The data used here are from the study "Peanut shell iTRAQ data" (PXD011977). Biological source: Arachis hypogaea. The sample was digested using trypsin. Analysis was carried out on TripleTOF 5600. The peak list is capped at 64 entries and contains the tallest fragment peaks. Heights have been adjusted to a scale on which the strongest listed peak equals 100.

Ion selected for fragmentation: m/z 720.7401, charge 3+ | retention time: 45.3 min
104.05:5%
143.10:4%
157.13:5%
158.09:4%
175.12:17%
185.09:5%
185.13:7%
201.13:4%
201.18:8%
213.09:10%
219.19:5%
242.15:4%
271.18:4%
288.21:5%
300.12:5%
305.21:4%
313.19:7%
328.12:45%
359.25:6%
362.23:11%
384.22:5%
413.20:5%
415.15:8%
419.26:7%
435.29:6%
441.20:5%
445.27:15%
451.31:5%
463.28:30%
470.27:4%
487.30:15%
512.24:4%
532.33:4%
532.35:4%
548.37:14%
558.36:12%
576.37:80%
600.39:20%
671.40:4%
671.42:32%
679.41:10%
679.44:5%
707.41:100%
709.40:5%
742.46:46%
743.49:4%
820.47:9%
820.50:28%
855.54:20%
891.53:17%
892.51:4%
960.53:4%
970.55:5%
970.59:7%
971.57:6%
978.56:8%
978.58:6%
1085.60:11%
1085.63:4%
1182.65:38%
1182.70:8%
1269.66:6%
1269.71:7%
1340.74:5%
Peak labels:
175.12  y1 +R
288.21  y2 +L
359.25  y3 +A
487.30  y4 +Q
600.39  y5 +I
671.42  y6 +A
742.46  y7 +A
855.54  y8 +L
970.55  y9 +D
1085.60  y10 +D
1182.65  y11 +P
1269.66  y12 +S
362.23  b1 +[iTRAQ8plex]-G
463.28  b2 +T
576.37  b3 +L
707.41  b4 +M
820.50  b5 +I
891.53  b6 +A
978.56  b7 +S
158.09  y1-17
271.18  y2-17
470.27  y4-17
445.27  b2-18
558.36  b3-18
960.53  b7-18
435.29  a2
548.37  a3
157.13  internal-IA-28
185.09  internal-SP
185.13  internal-IA
213.09  internal-PD
300.12  internal-SPD
313.19  internal-AIQ
328.12  internal-PDD
384.22  internal-AAIQ
415.15  internal-SPDD
441.20  internal-PDDL
104.05  imm(M)
305.21  intact tag
Sequences that fit:
1) [iTRAQ8plex]-GTLMIASPDDLAAIQALR | 99%
Modifications: an iTRAQ 8-plex tag on the N-terminus; Molecular formula: C87[13C]7H162N25[15N]O29S; Matched intensity: 83%; Backbone bonds with an ion: 17 of 17; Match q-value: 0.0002; Order not fixed by the main ion series: none